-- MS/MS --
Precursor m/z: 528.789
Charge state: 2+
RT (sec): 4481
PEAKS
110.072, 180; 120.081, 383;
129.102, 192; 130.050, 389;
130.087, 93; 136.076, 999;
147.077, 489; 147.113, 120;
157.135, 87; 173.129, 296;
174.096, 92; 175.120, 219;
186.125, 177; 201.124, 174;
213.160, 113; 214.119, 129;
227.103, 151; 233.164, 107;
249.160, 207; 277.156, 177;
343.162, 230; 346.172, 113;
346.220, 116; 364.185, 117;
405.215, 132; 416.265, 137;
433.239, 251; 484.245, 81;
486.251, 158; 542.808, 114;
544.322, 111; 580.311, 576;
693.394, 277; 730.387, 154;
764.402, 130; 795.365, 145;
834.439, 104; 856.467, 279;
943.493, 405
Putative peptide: ISYLFSQAK (99%)
Monoisotopic mass: 1055.5651 Da; Explained intensity: 55%; Bonds covered: 6 of 8; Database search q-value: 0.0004; Residues whose order the peaks leave open: S6-A8
Fragment ions:
- 120.081: imm. F
- 129.102: y1-18
- 130.087: y1-17
- 136.076: imm. Y
- 147.113: y1
- 173.129: a2
- 201.124: b2
- 249.160: internal YL-28
- 277.156: internal YL
- 346.172: b3-18
- 364.185: b3
- 433.239: y4
- 580.311: y5
- 693.394: y6
- 856.467: y7
- 943.493: y8

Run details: Sample: Mus musculus. The digest was prepared with trypsin. Setup: Orbitrap Exploris 480, HCD.